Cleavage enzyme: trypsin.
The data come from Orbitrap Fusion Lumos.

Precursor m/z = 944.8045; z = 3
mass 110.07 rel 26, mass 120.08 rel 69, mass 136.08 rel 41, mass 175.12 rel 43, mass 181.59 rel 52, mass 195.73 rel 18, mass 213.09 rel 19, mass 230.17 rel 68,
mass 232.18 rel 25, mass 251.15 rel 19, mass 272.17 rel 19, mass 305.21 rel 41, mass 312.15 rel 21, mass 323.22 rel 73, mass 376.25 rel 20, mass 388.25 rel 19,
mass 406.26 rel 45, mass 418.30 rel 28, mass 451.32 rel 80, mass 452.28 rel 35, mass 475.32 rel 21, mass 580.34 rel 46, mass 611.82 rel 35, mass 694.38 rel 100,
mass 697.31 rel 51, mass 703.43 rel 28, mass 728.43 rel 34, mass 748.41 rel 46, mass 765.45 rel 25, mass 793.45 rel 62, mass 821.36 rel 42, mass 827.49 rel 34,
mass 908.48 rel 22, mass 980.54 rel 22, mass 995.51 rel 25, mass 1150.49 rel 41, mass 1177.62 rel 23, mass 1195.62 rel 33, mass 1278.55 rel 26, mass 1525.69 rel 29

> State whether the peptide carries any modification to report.
Yes. What should be reported: a TMTpro tag on the N-terminus and deamidation on N5.

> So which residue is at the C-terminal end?
Arginine, written R.

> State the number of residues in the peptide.
Number of residues: 22.

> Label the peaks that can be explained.
mz,ion
175.12,y1
821.36,y7
1150.49,y10
1278.55,y11
452.28,b1
580.34,b2
694.38,b3
793.45,b4
908.48,b5
995.51,b6
1195.62,b8
1177.62,b8-H2O
765.45,a4
120.08,imm. F
305.21,tag ion

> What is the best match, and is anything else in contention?
(tmtpro)-FQNVN(deam)SVTLFVQSNQGEEETTR (confidence 99%)